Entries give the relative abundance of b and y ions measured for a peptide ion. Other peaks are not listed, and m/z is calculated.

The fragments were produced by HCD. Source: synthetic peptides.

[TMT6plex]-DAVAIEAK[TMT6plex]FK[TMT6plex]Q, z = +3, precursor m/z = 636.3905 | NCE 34
147.076 (5) y1
345.197 (65) b1
416.234 (41) b2
504.334 (27) y2
504.834 (14) y4++
515.303 (51) b3
540.352 (100) y5++
586.340 (50) b4
604.874 (30) y6++
628.884 (44) b8++
651.403 (32) y3
661.416 (20) y7++
696.934 (43) y8++
699.424 (27) b5
702.419 (20) b9++
746.469 (21) y9++
781.987 (38) y10++
828.466 (29) b6
899.504 (6) b7
1008.661 (3) y4
1079.698 (4) y5
1208.740 (5) y6
1392.861 (4) y8

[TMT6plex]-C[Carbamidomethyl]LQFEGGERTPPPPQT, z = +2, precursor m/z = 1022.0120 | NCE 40
248.124 (3) y2
345.177 (29) y3
390.201 (100) b1
442.230 (90) y4
503.285 (37) b2
539.282 (44) y5
540.278 (10) y10++
631.344 (65) b3
636.335 (39) y6
653.824 (22) b9++
704.348 (7) b10++
752.874 (8) b11++
778.412 (24) b4
801.401 (13) b12++
849.927 (6) b13++
893.484 (9) y8
907.455 (37) b5
964.476 (13) b6
1021.497 (13) b7
1022.527 (21) y9
1079.548 (2) y10
1136.569 (17) y11
1150.540 (25) b8
1265.612 (10) y12
1306.641 (6) b9
1412.680 (6) y13
1540.739 (2) y14
1653.823 (3) y15

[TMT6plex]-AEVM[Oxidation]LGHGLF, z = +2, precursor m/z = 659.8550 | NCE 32
166.086 (4) y1
279.170 (1) y2
301.207 (2) b1
430.250 (6) b2
473.251 (14) y4
492.263 (51) b7++
520.773 (100) b8++
529.318 (10) b3
530.272 (4) y5
577.315 (32) b9++
643.356 (3) y6
676.354 (20) b4
789.438 (15) b5
846.459 (46) b6
983.518 (4) b7

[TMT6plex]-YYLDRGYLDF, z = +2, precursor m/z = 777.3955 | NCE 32
166.086 (3) y1
281.113 (4) y2
393.234 (7) b1
470.758 (7) b5++
556.297 (4) b2
580.801 (5) b7++
637.343 (10) b8++
669.381 (5) b3
694.856 (100) b9++
770.383 (18) y6
784.408 (22) b4
885.410 (2) y7
998.494 (4) y8
1160.594 (2) b7
1161.557 (12) y9
1388.705 (1) b9

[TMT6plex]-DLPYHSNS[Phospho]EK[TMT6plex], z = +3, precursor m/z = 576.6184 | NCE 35
345.197 (18) b1
376.276 (41) y1
428.232 (33) b5++
458.281 (47) b2
471.748 (19) b6++
505.318 (22) y2
505.729 (2) y6++
528.769 (7) b7++
718.397 (100) b4
855.456 (7) b5
873.392 (7) y5

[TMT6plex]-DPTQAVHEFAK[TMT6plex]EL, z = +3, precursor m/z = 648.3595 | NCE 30
132.102 (2) y1
345.197 (26) b1
489.764 (78) b7++
543.298 (8) b3
551.808 (81) y7++
554.285 (100) b8++
601.343 (7) y8++
618.402 (24) y3
627.819 (28) b9++
663.338 (19) b10++
671.356 (15) b4
689.440 (32) y4
742.393 (58) b5
799.941 (16) y12++
836.508 (75) y5
841.462 (84) b6
965.551 (54) y6
1102.609 (23) y7

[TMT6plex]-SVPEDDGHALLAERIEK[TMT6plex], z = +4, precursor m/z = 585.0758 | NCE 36
317.202 (10) b1
376.276 (9) y1
387.755 (7) y4++
416.271 (36) b2
452.277 (3) y5++
470.287 (15) y10+++
487.795 (9) y6++
489.294 (6) y11+++
505.318 (8) y2
527.637 (8) y12+++
533.754 (19) b8++
544.337 (28) y7++
565.979 (4) y13+++
569.272 (14) b9++
600.879 (62) y8++
618.402 (6) y3
625.814 (6) b10++
636.398 (100) y9++
641.344 (8) y15+++
642.366 (8) b4
682.356 (3) b11++
704.927 (8) y10++
733.438 (8) y11++
757.393 (13) b5
782.396 (2) b13++
790.952 (4) y12++
848.465 (5) y13++
872.420 (15) b6
912.986 (2) y14++
929.441 (32) b7
961.513 (4) y15++

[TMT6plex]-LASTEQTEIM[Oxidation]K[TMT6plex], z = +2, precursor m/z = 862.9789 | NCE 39
343.254 (100) b1
376.276 (50) y1
414.291 (64) b2
501.323 (41) b3
523.311 (3) y2
602.371 (26) b4
731.414 (47) b5
859.472 (34) b6
960.520 (23) b7
1089.562 (36) b8
1202.647 (8) b9

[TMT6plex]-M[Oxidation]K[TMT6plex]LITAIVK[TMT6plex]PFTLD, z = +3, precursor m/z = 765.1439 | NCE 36
247.129 (17) y2
348.177 (13) y3
367.735 (17) b2++
377.206 (7) b1
424.277 (57) b3++
480.819 (80) b4++
495.245 (3) y4
531.343 (57) b5++
566.862 (90) b6++
592.298 (100) y5
623.404 (63) b7++
672.938 (27) b8++
847.548 (3) b3
851.567 (40) b9++
900.093 (3) b10++
949.556 (60) y6
959.113 (20) y13++
960.632 (3) b4
1048.624 (50) y7
1132.716 (7) b6
1161.708 (17) y8
1232.745 (23) y9
1245.801 (3) b7
1333.793 (33) y10
1344.869 (7) b8
1446.877 (7) y11

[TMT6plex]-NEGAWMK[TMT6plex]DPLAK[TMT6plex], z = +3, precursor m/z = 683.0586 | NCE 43
344.213 (43) b1
376.276 (66) y1
447.313 (48) y2
473.256 (24) b2
530.277 (25) b3
560.397 (11) y3
565.371 (2) y6++
601.314 (42) b4
630.891 (2) y7++
638.350 (6) b7++
657.450 (100) y4
695.863 (34) b8++
723.931 (1) y8++
772.477 (7) y5
787.394 (22) b5
787.960 (2) y10++
800.932 (2) b10++
918.434 (13) b6
1390.719 (1) b8

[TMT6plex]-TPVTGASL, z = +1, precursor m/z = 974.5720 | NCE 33
219.134 (5) y2
290.171 (2) y3
331.218 (100) b1
428.271 (2) b2
448.240 (14) y5
527.339 (42) b3
547.309 (2) y6
628.387 (30) b4
644.361 (40) y7
685.408 (23) b5
756.445 (29) b6
843.477 (16) b7